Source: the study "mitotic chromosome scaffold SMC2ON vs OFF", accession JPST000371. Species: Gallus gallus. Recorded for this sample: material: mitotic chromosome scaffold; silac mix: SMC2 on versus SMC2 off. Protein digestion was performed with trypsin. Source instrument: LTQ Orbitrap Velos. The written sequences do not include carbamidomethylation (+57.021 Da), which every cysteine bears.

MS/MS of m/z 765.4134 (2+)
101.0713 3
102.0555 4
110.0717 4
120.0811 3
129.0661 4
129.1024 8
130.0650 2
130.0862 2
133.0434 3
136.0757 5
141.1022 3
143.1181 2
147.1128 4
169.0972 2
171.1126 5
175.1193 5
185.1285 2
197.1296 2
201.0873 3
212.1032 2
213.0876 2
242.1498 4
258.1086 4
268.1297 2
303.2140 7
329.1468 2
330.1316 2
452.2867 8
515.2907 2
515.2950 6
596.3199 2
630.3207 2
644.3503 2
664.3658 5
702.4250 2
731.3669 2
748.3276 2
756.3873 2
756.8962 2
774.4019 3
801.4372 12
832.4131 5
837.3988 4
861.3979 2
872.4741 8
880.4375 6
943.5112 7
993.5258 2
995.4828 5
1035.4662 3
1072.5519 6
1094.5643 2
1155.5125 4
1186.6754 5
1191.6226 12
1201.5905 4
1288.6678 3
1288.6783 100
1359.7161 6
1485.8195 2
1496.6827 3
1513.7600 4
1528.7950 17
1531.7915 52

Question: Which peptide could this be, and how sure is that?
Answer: VAAPPTLSEPDAPVR(+10.01) (0.99)

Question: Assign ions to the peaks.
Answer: 185.1285: y1 | 452.2867: y4 | 664.3658: y6 | 880.4375: y8 | 993.5258: y9 | 1094.5643: y10 | 1191.6226: y11 | 596.3199: y11^2 | 1288.6783: y12 | 1359.7161: y13 | 171.1126: b2 | 242.1498: b3 | 143.1181: a2 | 756.8962: precursor-NH3^2 | 102.0555: Imm-E

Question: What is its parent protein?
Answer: Nei like DNA glycosylase 1 (NEIL1, A0A8V0ZC51), residues 380 to 394; number of other genes with the same peptide: 1.